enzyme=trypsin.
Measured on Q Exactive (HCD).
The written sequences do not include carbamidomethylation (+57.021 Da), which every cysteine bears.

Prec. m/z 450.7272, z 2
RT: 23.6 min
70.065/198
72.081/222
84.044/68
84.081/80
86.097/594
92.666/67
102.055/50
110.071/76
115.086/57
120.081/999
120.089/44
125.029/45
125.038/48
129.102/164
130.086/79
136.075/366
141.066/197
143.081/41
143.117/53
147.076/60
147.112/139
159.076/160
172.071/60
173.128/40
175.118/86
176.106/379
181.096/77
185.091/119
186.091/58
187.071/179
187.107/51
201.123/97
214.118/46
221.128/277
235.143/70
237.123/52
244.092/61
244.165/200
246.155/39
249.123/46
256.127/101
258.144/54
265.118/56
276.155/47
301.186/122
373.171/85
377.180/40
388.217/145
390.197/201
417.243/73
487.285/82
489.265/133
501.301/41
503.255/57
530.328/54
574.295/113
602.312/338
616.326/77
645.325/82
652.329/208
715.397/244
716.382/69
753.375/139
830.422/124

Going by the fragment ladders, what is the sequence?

From precursor m/z 450.7272 and charge 2+, the neutral mass comes to 899.440 Da.

y series, read from the C-terminus, starting from water plus a proton (19.018):
y1 147.112: +128.094 = K
y2 276.155: +129.043 = E
y3 390.197: +114.042 = N
y4 489.265: +99.068 = V
y5 652.329: +163.064 = Y
y6 753.375: +101.046 = T
Delta mass, final y ion to intact peptide (MH+): 147.07 = F

The peptide comes out as FTYVNEK, calculated mass 899.439 Da.

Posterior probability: 0.99
Peaks accounted for: 120.08 immonium F | 136.08 immonium Y | 221.13 a2 | 72.08 immonium V | 652.33 y5 | 390.20 y3 | 129.10 y1-H2O | 147.11 y1 | 753.38 y6 | 489.27 y4 | 373.17 y3-NH3 | 84.08 immonium K-NH3 | 130.09 y1-NH3 | 84.04 immonium E-H2O | 258.14 y2-H2O | 102.06 immonium E | 276.16 y2 | 249.12 b2 | 377.18 internal-YVN